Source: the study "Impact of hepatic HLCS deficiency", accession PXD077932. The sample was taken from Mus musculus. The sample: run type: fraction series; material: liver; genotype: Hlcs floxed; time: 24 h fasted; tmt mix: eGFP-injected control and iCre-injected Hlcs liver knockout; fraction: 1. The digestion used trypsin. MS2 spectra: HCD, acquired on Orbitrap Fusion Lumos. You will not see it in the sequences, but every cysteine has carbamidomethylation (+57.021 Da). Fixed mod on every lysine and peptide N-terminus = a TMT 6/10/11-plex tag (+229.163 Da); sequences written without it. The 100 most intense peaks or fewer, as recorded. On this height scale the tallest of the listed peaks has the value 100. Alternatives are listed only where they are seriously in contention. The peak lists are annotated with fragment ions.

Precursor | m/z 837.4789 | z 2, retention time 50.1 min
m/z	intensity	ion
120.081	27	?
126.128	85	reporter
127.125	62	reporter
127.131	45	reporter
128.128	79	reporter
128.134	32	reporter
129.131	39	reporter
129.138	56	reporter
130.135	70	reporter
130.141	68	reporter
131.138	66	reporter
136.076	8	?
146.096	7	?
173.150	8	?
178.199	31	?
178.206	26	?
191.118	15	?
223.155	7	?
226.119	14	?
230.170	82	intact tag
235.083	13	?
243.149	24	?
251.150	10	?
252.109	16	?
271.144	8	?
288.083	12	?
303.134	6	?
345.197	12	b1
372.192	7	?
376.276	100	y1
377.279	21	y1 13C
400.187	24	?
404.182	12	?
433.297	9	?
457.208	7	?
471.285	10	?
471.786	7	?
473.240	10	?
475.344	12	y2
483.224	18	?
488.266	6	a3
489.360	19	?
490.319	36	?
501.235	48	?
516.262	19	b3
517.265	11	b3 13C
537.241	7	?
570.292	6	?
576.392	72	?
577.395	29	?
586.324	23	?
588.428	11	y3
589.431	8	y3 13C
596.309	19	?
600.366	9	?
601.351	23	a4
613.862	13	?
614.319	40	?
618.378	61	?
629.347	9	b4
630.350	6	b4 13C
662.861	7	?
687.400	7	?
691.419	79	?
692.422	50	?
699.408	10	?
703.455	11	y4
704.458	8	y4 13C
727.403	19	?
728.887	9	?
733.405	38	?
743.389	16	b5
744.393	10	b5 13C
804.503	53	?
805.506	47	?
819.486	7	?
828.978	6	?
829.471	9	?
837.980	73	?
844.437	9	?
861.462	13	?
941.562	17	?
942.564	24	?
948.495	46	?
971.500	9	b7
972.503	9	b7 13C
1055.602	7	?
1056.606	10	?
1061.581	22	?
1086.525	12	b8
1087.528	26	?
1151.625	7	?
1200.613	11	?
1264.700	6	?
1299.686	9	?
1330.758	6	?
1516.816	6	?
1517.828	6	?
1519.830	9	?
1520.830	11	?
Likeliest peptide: DGNINIDDLVK
Certainty: 0.90
Molecular formula: C67[13C]8H126N16[15N]2O24
Precursor error: +1.9 ppm
Explained intensity: 42%
Backbone bonds with an ion: 8 of 10
From protein: Mitochondrial proton/calcium exchanger protein (Letm1, Q9Z2I0)
Species: Mus musculus
Order not shown by the fragments: G2-N3, I6-D7